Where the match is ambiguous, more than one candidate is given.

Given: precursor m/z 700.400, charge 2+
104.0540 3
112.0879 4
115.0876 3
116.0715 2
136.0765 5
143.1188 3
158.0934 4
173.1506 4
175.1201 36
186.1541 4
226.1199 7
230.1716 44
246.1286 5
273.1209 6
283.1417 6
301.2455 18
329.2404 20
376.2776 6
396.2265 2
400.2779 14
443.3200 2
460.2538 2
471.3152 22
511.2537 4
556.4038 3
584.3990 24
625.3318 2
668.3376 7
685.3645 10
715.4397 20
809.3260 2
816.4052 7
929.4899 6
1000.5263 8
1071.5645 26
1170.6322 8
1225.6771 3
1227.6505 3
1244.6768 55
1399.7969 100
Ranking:
#1 [TMT6plex]-VAAIMPQGLDR: secure, 99%
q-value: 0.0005
From protein: Aspartate aminotransferase family protein (aptA, Q0KEZ8)
Location: 97-107
Organism: Cupriavidus necator
Precursor neutral mass: 1398.785 Da
Identified fragments:
- imm M, 104.0540
- imm R-NH3, 112.0879
- y1-NH3, 158.0934
- y1, 175.1201
- PQ internal, 226.1199
- tag ion, 230.1716
- y2-NH3, 273.1209
- PQG internal, 283.1417
- a1, 301.2455
- b1, 329.2404
- PQGL internal, 396.2265
- b2, 400.2779
- a3, 443.3200
- y4, 460.2538
- b3, 471.3152
- PQGLD internal, 511.2537
- a4, 556.4038
- b4, 584.3990
- y6-NH3, 668.3376
- y6, 685.3645
- b5, 715.4397
- y7, 816.4052
- y8, 929.4899
- y9, 1000.5263
- y10, 1071.5645
- b10, 1225.6771
- prec, 1399.7969

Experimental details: organism=Cupriavidus necator H16. The sample: strain: H16; material: cells. Protein digestion was performed with trypsin. The instrument used was Q Exactive. Note that fragments of known charge are reported as if singly charged.